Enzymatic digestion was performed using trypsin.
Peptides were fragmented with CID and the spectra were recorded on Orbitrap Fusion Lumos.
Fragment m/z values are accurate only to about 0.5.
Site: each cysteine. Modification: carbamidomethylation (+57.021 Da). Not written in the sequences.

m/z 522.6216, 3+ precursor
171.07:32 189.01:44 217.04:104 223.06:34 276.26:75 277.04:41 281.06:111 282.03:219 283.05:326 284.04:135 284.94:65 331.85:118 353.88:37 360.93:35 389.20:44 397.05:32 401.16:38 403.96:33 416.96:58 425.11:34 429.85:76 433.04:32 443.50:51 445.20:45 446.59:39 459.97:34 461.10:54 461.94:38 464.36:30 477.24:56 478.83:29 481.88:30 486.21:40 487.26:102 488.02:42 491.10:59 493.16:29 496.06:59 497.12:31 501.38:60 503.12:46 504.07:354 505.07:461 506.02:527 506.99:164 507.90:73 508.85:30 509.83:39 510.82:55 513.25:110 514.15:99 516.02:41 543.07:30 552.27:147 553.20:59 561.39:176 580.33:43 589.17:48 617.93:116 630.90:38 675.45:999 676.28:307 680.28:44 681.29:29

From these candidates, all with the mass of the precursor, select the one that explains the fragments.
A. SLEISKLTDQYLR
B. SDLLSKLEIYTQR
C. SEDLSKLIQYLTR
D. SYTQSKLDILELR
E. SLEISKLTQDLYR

C. Ion matches (b and y): 1 for A, 6 for B, 15 for C, 2 for D and 2 for E.

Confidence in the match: 99%
Ions assigned:
  217.04 b2+
  276.26 y2+
  331.85 b3+ or y5-H2O++
  389.20 y3+
  552.27 y4+
  553.20 y4+ 13C
  561.39 y9++
  617.93 y10++
  675.45 y11++
  680.28 y5+